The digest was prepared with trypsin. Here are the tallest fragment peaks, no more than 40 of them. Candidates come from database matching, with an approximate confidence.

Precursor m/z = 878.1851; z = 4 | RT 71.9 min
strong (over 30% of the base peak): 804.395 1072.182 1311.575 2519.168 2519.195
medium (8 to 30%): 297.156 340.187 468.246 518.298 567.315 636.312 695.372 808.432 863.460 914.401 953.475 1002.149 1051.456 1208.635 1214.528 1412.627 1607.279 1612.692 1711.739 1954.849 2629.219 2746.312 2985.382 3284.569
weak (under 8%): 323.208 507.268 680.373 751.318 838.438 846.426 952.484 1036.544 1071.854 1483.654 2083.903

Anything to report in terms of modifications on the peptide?
No.

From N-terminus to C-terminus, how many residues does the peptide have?
31 residues.

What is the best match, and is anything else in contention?
  GAPAPIEQVQPPKLEGWVEATPYHYDEFANR (0.99)

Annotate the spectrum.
[(1311.58, "y10"), (2519.20, "y21"), (1051.46, "y8"), (695.37, "int PIEQVQ"), (914.40, "y7"), (2629.22, "y22-18"), (1412.63, "y11"), (3284.57, "y28"), (1607.28, "y27^2"), (567.32, "int PIEQV"), (468.25, "int PIEQ"), (1612.69, "y13"), (636.31, "y5"), (340.19, "int PIE"), (297.16, "b4"), (1711.74, "y14"), (863.46, "b9"), (1954.85, "y16"), (1214.53, "y9"), (2746.31, "y23"), (2985.38, "b27-18"), (2083.90, "y17"), (846.43, "b9-17"), (507.27, "y4"), (323.21, "int PPK"), (1483.65, "y12"), (1071.85, "y27^3")]

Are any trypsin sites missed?
1 missed, following K13.